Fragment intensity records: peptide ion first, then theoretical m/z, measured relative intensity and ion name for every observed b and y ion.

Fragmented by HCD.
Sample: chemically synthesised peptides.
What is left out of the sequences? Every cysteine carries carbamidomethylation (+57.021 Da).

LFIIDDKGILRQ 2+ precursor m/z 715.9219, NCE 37
147.076[30] "y1"
261.160[1000] "b2"
303.178[50] "y2"
357.735[40] "y6(2+)"
374.244[130] "b3"
415.248[60] "y7(2+)"
416.262[100] "y3"
472.762[110] "y8(2+)"
529.304[130] "y9(2+)"
585.846[120] "y10(2+)"
586.367[410] "y5"
659.380[80] "y11(2+)"
714.462[630] "y6"
829.489[420] "y7"
902.498[10] "b8"
944.516[690] "y8"
1057.600[650] "y9"
1170.684[310] "y10"
1317.753[40] "y11"

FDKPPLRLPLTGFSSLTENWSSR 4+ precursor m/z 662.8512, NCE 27
175.119[108] "y1"
262.151[162] "y2"
325.156[54] "y5(2+)"
349.183[541] "y3"
389.678[54] "y6(2+)"
391.198[108] "b3"
440.201[189] "y7(2+)"
488.250[54] "b4"
535.262[487] "y4"
589.358[108] "b10(2+)"
624.352[324] "b17(3+)"
639.882[108] "b11(2+)"
649.305[892] "y5"
668.393[595] "b12(2+)"
741.927[406] "b13(2+)"
753.402[54] "y20(3+)"
778.348[703] "y6"
785.443[270] "b14(2+)"
828.959[622] "b15(2+)"
879.396[1000] "y7"
885.501[270] "b16(2+)"
936.025[189] "b17(2+)"
1000.546[108] "b18(2+)"
1057.568[135] "b19(2+)"

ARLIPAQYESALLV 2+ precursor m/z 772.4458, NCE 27
118.086[33] "y1"
231.170[623] "y2"
344.254[49] "y3"
375.735[66] "b7(2+)"
454.314[623] "b4"
457.266[164] "b8(2+)"
521.788[394] "b9(2+)"
565.304[377] "b10(2+)"
600.822[754] "b11(2+)"
657.364[820] "b12(2+)"
713.906[164] "b13(2+)"
750.462[312] "b7"
913.525[164] "b8"
1042.568[115] "b9"
1090.578[82] "y10"
1129.600[115] "b10"
1200.637[983] "b11"
1313.721[1000] "b12"

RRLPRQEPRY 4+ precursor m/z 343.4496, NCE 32
157.108[270] "b2(2+)"
175.120[70] "b4(3+)"
182.081[120] "y1"
213.650[140] "b3(2+)"
218.121[80] "y3(2+)"
227.154[140] "b5(3+)"
262.177[60] "b4(2+)"
269.840[70] "b6(3+)"
312.854[340] "b7(3+)"
338.182[150] "y2"
340.227[250] "b5(2+)"
345.205[80] "b8(3+)"
404.257[40] "b6(2+)"
424.722[40] "y6(2+)"
435.235[1000] "y3"
468.778[40] "b7(2+)"
473.249[310] "y7(2+)"
517.304[60] "b8(2+)"
523.346[30] "b4"
529.791[110] "y8(2+)"
564.278[40] "y4"
692.336[90] "y5"

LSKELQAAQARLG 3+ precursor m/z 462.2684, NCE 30
189.123[30] "y2"
201.123[80] "b2"
272.664[30] "y5(2+)"
286.176[20] "b5(2+)"
308.182[20] "y6(2+)"
329.218[20] "b3"
345.224[60] "y3"
350.205[50] "b6(2+)"
385.724[50] "b7(2+)"
416.262[510] "y4"
421.243[20] "b8(2+)"
458.261[110] "b4"
544.320[1000] "y5"
571.345[80] "b5"
592.841[100] "y11(2+)"
598.841[10] "b11(2+)"
615.357[560] "y6"
636.357[290] "y12(2+)"
655.383[10] "b12(2+)"
686.394[550] "y7"
699.404[90] "b6"
770.441[110] "b7"
814.453[80] "y8"
841.478[20] "b8"
927.537[70] "y9"
1040.573[20] "b10"
1056.580[60] "y10"

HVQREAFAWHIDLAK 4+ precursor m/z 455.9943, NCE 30
147.113[310] "y1"
218.150[150] "y2"
237.135[90] "b2"
261.151[20] "b4(2+)"
325.672[20] "b5(2+)"
331.234[110] "y3"
348.706[110] "y6(2+)"
361.191[60] "b6(2+)"
421.544[180] "b10(3+)"
434.725[110] "b7(2+)"
441.745[20] "y7(2+)"
446.261[180] "y4"
459.239[50] "b11(3+)"
470.243[230] "b8(2+)"
497.581[1000] "b12(3+)"
528.948[40] "y13(3+)"
535.276[100] "b13(3+)"
550.798[10] "y9(2+)"
558.955[80] "b14(3+)"
559.345[200] "y5"
561.970[100] "y14(3+)"
563.283[110] "b9(2+)"
631.812[100] "b10(2+)"
696.404[70] "y6"
721.374[20] "b6"
745.868[80] "b12(2+)"
939.480[60] "b8"
1125.559[50] "b9"

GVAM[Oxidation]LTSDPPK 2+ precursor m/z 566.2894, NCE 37
147.113[50] "y1"
157.097[130] "b2"
228.134[110] "b3"
244.166[220] "y2"
341.218[1000] "y3"
375.170[20] "b4"
456.245[30] "y4"
543.277[30] "y5"
644.325[110] "y6"
757.409[140] "y7"
904.444[20] "y8"
975.482[30] "y9"

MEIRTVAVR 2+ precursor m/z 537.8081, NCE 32
175.119[430] "y1"
261.090[140] "b2"
273.174[30] "y5(2+)"
274.187[20] "y2"
345.224[40] "y3"
351.224[20] "y6(2+)"
365.699[10] "b6(2+)"
374.174[10] "b3"
401.218[20] "b7(2+)"
407.767[1000] "y7(2+)"
444.293[30] "y4"
530.276[40] "b4"
545.341[130] "y5"
631.323[20] "b5"
730.392[40] "b6"
801.429[160] "b7"
900.497[150] "b8"